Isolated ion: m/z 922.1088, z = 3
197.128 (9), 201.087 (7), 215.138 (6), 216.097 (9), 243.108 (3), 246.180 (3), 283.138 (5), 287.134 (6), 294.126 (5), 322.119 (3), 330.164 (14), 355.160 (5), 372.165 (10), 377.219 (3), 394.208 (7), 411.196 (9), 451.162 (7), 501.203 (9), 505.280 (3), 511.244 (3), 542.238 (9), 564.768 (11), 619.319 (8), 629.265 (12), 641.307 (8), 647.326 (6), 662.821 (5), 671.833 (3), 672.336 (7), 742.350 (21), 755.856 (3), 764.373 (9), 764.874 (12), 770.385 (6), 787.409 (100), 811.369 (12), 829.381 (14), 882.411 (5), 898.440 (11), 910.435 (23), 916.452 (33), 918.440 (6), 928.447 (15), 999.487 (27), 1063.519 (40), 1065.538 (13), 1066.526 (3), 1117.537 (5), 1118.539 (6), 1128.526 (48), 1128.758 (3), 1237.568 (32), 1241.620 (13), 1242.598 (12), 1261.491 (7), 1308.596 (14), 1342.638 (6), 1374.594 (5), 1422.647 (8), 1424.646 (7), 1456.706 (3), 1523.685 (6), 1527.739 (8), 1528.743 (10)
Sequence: AYHEQLSVAEITNAC(pam)FEPANQMVK
Est. probability: 99%
Other candidates: n/a
Chemical formula: C120H186N32O39S2; Theoretical neutral mass: 2763.2996 Da; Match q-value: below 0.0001
Fragment annotation: y2 = 246.180, y3 = 377.219, y4 = 505.280, y5 = 619.319, y7 = 787.409, y7(2+) = 394.208, y8 = 916.452, y9 = 1063.519, y10 = 1237.568, y11 = 1308.596, y12 = 1422.647, y13 = 1523.685, b3 = 372.165, b4 = 501.203, b5 = 629.265, b6 = 742.350, b7 = 829.381, b8 = 928.447, b9 = 999.487, b10 = 1128.526, b10(2+) = 564.768, b11 = 1241.620, b12(2+) = 671.833, b13 = 1456.706, b14 = 1527.739, b14(2+) = 764.373, y7-17 = 770.385, y8-18 = 898.440, b7-18 = 811.369, b8-18 = 910.435, b12-18(2+) = 662.821, b14-17(2+) = 755.856, internal-IT-18 = 197.128, internal-AE = 201.087, internal-IT = 215.138, internal-TN = 216.097, internal-NQ = 243.108, internal-PAN = 283.138, internal-TNA = 287.134, internal-C(pam)F-28 = 294.126, internal-C(pam)F = 322.119, internal-PANQ = 411.196, internal-C(pam)FE = 451.162, internal-PANQM = 542.238, internal-PANQMV = 641.307, b14(2+) isotope = 764.874, b14 isotope = 1528.743

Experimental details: The origin of the sample is Homo sapiens. Sample conditions: material: brain tissue, Brodmann area 39; extract: sarkosyl-insoluble fraction; clinical group: Pick's disease. The digestion used trypsin. For these measurements the instrument was Q Exactive HF and fragmentation was done by HCD.